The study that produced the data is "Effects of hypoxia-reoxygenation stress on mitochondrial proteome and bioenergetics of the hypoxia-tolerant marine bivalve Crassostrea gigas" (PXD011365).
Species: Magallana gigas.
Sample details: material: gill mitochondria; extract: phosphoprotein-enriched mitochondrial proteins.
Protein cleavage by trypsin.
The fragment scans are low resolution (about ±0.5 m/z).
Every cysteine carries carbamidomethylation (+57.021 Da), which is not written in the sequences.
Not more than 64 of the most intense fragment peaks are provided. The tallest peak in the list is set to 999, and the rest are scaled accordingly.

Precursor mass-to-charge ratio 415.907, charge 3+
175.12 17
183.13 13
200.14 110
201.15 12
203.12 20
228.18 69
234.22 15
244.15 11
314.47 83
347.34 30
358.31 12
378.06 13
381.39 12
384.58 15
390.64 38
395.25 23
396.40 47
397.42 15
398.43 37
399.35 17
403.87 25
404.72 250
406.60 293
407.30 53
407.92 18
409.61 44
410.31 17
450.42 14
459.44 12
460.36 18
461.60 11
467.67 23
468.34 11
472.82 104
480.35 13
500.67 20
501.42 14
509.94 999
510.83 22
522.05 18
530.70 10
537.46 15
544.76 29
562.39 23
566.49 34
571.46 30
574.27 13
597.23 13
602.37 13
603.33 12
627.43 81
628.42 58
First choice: NITKEEALLSK
Confidence: 99%
PTMs: none
Molecular formula: C54H96N14O19
Share of listed intensity explained: 43%
Residues whose order the peaks leave open: T3-K4, E5-L8, L9-K11
Explained peaks: 200.14 = a2+ | 228.18 = b2+ | 347.34 = y3+ | 395.25 = y7++ | 509.94 = y9++ | 566.49 = y10++